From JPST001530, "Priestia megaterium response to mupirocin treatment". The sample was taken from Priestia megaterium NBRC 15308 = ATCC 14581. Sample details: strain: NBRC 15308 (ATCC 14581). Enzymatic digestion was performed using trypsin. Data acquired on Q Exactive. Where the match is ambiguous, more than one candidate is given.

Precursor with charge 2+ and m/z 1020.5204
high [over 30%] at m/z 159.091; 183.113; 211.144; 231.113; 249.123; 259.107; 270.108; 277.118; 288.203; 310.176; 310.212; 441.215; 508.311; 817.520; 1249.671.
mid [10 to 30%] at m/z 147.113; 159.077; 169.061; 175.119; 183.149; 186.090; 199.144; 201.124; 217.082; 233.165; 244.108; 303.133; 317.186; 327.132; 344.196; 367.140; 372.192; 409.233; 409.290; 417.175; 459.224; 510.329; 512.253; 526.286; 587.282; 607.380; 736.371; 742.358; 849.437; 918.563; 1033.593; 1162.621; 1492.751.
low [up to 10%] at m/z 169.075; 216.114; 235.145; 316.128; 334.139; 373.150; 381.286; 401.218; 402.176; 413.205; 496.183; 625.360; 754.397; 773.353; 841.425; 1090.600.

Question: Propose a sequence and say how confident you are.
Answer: EFISAGWSEDTPIVVVYK - 99%

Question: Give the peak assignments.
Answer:
y1	147.113
SA internal	159.077
immonium W	159.091
IS-H2O internal	183.113
PI-CO internal	183.149
VV internal	199.144
IS internal	201.124
PI internal	211.144
GW-CO internal	216.114
SE internal	217.082
GW internal	244.108
a2	249.123
b2-H2O	259.107
b2	277.118
y2	310.176
PIV internal	310.212
b3-H2O	372.192
SAGW internal	402.176
b4-H2O	459.224
y4	508.311
b6-H2O	587.282
y5	607.380
b7-H2O	773.353
y7	817.520
y8	918.563
y9	1033.593
y10	1162.621
y11	1249.671
y13	1492.751

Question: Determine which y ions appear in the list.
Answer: y1, y2, y4, y5, y7, y8, y9, y10, y11 and y13.

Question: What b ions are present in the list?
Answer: b2.